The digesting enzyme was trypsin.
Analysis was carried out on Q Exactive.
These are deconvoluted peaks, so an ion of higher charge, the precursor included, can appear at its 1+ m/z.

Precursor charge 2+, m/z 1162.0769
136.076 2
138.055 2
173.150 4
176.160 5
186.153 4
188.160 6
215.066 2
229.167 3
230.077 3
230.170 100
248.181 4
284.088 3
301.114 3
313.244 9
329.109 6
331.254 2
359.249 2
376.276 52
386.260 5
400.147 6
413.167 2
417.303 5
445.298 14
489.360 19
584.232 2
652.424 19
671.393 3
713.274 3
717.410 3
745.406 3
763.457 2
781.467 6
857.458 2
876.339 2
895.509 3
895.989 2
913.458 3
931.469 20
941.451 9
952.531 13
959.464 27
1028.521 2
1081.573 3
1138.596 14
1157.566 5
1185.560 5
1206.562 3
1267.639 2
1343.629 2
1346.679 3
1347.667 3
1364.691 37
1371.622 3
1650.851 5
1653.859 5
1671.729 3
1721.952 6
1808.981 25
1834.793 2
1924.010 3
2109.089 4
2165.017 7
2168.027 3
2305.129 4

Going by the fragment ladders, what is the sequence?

Precursor (2+) at m/z 1162.0769: neutral mass 2322.139 Da.

Stepping through the y ions from the C-terminus, beginning from water plus a proton (19.018):
y1 376.276: +357.258 = K(+229.16)
y2 489.360: +113.084 = L/I
y3 652.424: +163.064 = Y
y4 781.467: +129.043 = E
y5 895.509: +114.042 = N
y6 952.531: +57.022 = G
y7 1081.573: +129.042 = E
y8 1138.596: +57.023 = G
y9 1267.639: +129.043 = E
y10 1364.691: +97.052 = P
y11 1721.952: +357.261 = K(+229.16)
y12 1808.981: +87.029 = S
y13 1924.010: +115.029 = D
y15 2109.089: +185.079 = possibly A + N, or G + Q (order not shown)
Last y ion to whole peptide (MH+): 214.06 = a gap that this step does not resolve

From the N-terminus, the b series, with one proton (1.007) as its origin:
b? 215.066: +214.059 = a gap that this step does not resolve
b? 329.109: +114.043 = N
b? 400.147: +71.038 = A
b? 959.464: +559.317 = a gap that this step does not resolve
b? 1185.560: +226.096 = possibly E + P (order not shown)
b? 1371.622: +186.062 = possibly W, or A + D, or E + G (order not shown)
b? 1671.729: +300.107 = possibly H + Y, or N + W (order not shown)
b? 1834.793: +163.064 = Y
Whole peptide (MH+, less water) minus the last b ion: 470.34 = possibly K(+229.16) + L/I (order not shown)

From these steps alone: (214.059 Da)NADSK(tmt)PEGEGNEYLK(tmt). L is written for L/I.

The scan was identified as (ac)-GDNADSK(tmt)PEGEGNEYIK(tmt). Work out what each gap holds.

(ac)-GD weighs 214.059, for the gap of 214.059.
Calculated mass 2322.138 Da; observed 2322.139 Da.

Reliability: confident
Fragment matches:
| m/z | ion |
|---|---|
| 230.170 | intact tag |
| 376.276 | y1 |
| 1364.691 | y10 |
| 959.464 | b7 |
| 1808.981 | y12 |
| 931.469 | a7 |
| 489.360 | y2 |
| 652.424 | y3 |
| 1138.596 | y8 |
| 445.298 | internal-SK(tmt) |
| 952.531 | y6 |
| 941.451 | b7-H2O |
| 1721.952 | y11 |
| 329.109 | b3 |
| 781.467 | y4 |
| 400.147 | b4 |
| 1157.566 | a9 |
| 1185.560 | b9 |
| 417.303 | internal-SK(tmt)-CO |
| 2109.089 | y15 |
| 1371.622 | b11 |
| 301.114 | a3 |
| 230.077 | internal-DN |
| 1347.667 | y10-NH3 |
| 1671.729 | b14 |
| 1346.679 | y10-H2O |
| 671.393 | internal-SK(tmt)PE |
| 895.509 | y5 |
| 1081.573 | y7 |
| 1924.010 | y13 |
| 763.457 | y4-H2O |
| 413.167 | internal-PEGE |
| 1834.793 | b15 |
| 1267.639 | y9 |
| 359.249 | y1-NH3 |
| 584.232 | internal-PEGEGN |
| 895.989 | y12-H2O 2+ |
| 215.066 | b2 |
| 1343.629 | a11 |
| 136.076 | Y immonium |